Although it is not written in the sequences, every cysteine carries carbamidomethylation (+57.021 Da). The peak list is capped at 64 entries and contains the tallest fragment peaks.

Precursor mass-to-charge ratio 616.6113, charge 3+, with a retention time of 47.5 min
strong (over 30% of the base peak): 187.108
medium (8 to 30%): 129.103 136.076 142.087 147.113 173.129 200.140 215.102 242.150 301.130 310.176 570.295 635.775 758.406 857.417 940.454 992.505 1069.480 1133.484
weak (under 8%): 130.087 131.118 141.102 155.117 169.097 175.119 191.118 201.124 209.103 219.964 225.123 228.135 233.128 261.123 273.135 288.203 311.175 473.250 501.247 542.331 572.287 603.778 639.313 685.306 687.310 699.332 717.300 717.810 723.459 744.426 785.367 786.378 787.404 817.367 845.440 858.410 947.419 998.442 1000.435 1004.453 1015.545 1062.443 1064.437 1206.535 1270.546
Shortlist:
1. DVSIYHADTM[+15.9949]EPYYK (0.99)
Chemical formula: C83H118N18O28S
Calculated monoisotopic mass: 1846.8084 Da
Mass error: +2.0 ppm
Bond coverage: 10 of 14
Protein match: Larval serum protein 1 beta chain (Lsp1beta, P11996)
Taxon: Drosophila melanogaster
Order not shown by the fragments: D1-V2, S3-I4, T9-M10, P12-Y13
Marked peaks: y1-H2O = 129.10, y1-NH3 = 130.09, immonium Y = 136.08, y1 = 147.11, SI-CO internal = 173.13, a2 = 187.11, SI internal = 201.12, HA internal = 209.10, b2 = 215.10, PY-CO internal = 233.13, PY internal = 261.12, YH-CO internal = 273.14, YH internal = 301.13, y2 = 310.18, SIYH internal = 501.25, y4 = 570.30, y10-CH4SO²⁺ = 603.78, y10²⁺ = 635.78, y11-CH4SO²⁺ = 685.31, y5 = 699.33, y11²⁺ = 717.30, y13-CH4SO²⁺ = 785.37, b7 = 786.38, y13²⁺ = 817.37, y7 = 947.42, y8-CH4SO = 998.44, y8 = 1062.44, y9-CH4SO = 1069.48, y9 = 1133.48, y10 = 1270.55

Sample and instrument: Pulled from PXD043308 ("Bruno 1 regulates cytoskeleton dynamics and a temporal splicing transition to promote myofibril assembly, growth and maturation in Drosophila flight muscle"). The sample derives from Drosophila melanogaster. The sample: material: flight muscle. The protein sample was treated with trypsin for digestion. Instrument: Q Exactive HF (fragmentation by HCD).